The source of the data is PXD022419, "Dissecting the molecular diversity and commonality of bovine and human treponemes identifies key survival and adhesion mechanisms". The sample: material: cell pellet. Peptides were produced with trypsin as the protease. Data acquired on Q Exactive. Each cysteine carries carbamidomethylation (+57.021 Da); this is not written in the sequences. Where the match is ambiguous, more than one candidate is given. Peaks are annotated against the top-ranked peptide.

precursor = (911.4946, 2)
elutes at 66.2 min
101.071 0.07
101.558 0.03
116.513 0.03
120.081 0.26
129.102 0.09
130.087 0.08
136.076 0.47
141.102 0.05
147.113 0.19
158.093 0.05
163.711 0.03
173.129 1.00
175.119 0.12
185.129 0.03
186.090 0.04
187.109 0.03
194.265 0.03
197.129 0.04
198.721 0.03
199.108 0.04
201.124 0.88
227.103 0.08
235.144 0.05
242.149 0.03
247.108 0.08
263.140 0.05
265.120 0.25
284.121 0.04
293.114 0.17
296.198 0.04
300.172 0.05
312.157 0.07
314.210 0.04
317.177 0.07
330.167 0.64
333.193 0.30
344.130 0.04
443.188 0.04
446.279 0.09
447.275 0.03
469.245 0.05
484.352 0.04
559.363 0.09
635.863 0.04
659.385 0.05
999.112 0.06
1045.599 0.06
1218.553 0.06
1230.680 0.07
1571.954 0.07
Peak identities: a2 = 173.129, b2 = 201.124, b3 = 330.167, Y immonium = 136.076, y2 = 333.193, internal EY-CO = 265.120, y1 = 147.113, internal EY = 293.114, y4 = 559.363, y3 = 446.279, y1-H2O = 129.102, y1-NH3 = 130.087, b3-H2O = 312.157, Q immonium = 101.071, y11 = 1230.680, y9 = 1045.599, internal NA-CO = 158.093, internal YV = 263.140, internal YV-CO = 235.144, internal LW = 300.172, internal SLL-H2O = 296.198, internal SLL = 314.210, internal NA = 186.090
Top candidate: SIEYVNAGTQSLLLWK [confident, 99%]
Modifications: none
Formula: C84H132N20O25
Calculated monoisotopic mass: 1820.9672 Da
Error: +4.1 ppm
Matched intensity: 76%
Bonds covered: 8 of 15
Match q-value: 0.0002
Source protein: PPM-type phosphatase domain-containing protein (HMPREF9195_01936, A0AA87TEH6)
Protein positions: 431-446
Order not shown by the fragments: S1-I2, Y4-V5, N6-A7, G8-L12